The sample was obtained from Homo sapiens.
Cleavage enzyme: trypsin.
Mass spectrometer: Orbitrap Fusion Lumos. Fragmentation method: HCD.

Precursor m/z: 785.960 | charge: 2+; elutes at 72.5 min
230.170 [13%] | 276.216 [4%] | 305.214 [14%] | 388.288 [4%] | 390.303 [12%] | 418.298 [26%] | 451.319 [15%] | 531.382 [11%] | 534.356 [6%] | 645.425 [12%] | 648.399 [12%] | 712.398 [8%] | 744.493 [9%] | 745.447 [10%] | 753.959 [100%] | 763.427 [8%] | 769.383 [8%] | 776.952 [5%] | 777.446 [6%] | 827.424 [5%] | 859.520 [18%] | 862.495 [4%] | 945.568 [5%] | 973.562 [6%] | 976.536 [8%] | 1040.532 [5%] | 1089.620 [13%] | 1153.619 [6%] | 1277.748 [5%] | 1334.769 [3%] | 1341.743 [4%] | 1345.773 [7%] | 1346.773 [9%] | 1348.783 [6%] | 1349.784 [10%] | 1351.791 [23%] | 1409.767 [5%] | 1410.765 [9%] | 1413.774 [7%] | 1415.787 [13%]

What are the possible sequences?
[TMTpro]-ILNVDNM[Oxidation]K[TMTpro], confident

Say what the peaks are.
451.319 -> y1 +K[TMTpro], 712.398 -> y3 +NM[Oxidation], 827.424 -> y4 +D, 1040.532 -> y6 +NV, 1153.619 -> y7 +L, 418.298 -> b1 +[TMTpro]-I, 531.382 -> b2 +L, 645.425 -> b3 +N, 744.493 -> b4 +V, 859.520 -> b5 +D, 973.562 -> b6 +N, 534.356 -> y2-CH4SO, 648.399 -> y3-CH4SO, 763.427 -> y4-CH4SO, 862.495 -> y5-CH4SO, 976.536 -> y6-CH4SO, 1089.620 -> y7-CH4SO, 390.303 -> a1, 945.568 -> a6, 753.959 -> p-CH4SO^2, 776.952 -> p-H2O^2, 777.446 -> p-NH3^2, 305.214 -> whole tag

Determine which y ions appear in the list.
y1, y3, y4, y6 and y7.

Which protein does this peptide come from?
TBC1 domain family member 15 (TBC1D15, Q8TC07), residues 332 to 339.

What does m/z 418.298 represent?
m/z 418.298 = b1; the first residue (I), charge 1+.

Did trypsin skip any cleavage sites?
No missed sites.